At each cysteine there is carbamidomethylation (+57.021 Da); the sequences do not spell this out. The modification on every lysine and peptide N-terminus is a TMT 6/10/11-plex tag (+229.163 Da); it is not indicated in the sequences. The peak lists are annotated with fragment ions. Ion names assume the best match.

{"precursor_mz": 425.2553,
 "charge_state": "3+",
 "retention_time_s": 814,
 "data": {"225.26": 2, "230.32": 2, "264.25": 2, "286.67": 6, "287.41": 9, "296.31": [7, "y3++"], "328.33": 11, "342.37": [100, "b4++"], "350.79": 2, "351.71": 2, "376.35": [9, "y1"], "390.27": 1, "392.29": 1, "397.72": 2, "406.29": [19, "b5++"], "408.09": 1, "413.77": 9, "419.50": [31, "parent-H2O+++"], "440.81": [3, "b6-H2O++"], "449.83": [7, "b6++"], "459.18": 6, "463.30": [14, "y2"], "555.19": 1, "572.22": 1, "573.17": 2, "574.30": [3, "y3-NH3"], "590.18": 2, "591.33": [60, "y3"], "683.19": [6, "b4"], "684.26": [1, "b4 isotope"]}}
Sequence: LQPDQSK (confidence 90%)
Modified residues: only the fixed ones | Formula: C50[13C]8H98N12[15N]2O17 | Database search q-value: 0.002 | Measured neutral mass: 1272.744 Da | Residues whose order the peaks leave open: L1-D4

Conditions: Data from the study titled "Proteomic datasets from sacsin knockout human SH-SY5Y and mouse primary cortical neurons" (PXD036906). Sample from Mus musculus. Enzyme used for proteolysis: trypsin. MS2 fragmentation method: CID. The fragment scans are low resolution (about ±0.5 m/z).